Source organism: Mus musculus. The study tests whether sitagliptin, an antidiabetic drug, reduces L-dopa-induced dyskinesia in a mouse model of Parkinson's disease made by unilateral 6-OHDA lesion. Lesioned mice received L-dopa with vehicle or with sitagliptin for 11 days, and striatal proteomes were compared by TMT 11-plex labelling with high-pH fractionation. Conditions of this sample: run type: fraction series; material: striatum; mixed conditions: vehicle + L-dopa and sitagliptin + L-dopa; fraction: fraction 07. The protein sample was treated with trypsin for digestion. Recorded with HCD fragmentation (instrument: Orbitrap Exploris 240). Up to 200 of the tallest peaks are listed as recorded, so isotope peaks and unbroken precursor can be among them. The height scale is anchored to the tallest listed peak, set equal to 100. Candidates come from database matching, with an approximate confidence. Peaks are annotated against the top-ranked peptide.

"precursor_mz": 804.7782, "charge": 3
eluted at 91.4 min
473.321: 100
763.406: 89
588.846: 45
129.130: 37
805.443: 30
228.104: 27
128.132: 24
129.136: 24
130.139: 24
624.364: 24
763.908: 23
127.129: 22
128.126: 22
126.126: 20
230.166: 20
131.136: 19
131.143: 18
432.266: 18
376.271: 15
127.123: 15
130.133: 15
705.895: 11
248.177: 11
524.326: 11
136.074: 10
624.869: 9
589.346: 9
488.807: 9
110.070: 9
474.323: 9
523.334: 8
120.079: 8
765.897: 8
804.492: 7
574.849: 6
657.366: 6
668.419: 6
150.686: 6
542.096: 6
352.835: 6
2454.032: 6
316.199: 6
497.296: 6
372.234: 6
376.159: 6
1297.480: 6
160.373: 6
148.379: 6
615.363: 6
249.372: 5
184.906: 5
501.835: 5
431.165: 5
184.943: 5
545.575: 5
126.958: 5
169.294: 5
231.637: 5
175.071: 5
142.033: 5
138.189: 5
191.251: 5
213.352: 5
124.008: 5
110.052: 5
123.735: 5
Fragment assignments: 376.271 (y1) | 473.321 (y2) | 432.266 (b3++) | 488.807 (b4++) | 524.326 (b5++) | 588.846 (b6++) | 624.364 (b7++) | 705.895 (b8++) | 763.406 (b9++) | 657.366 (y4-H2O) | 615.363 (b7-H2O++) | 120.079 (imm F) | 136.074 (imm Y) | 230.166 (tag ion) | 126.126 (reporter) | 127.123 (reporter) | 127.129 (reporter) | 128.126 (reporter) | 128.132 (reporter) | 129.130 (reporter) | 129.136 (reporter) | 130.133 (reporter) | 130.139 (reporter) | 131.136 (reporter) | 131.143 (reporter) | 474.323 (y2 M+1) | 589.346 (b6++ M+1) | 624.869 (b7++ M+1) | 763.908 (b9++ M+1)
Ranking:
  [TMT6plex]-FK[TMT6plex]EIAEAYDVLSDPK[TMT6plex], confident
PTMs: a TMT 6/10/11-plex tag on the N-terminus, a TMT 6/10/11-plex tag on K2 and a TMT 6/10/11-plex tag on K15 | Chemical formula: C103[13C]12H181N20[15N]3O32 | Monoisotopic mass: 2411.3557 Da | Error: -17.8 ppm | Explained intensity: 72% | Bonds covered: 9 of 14 | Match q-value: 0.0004 | Residues the ladder does not order: F1-E3, V10-D13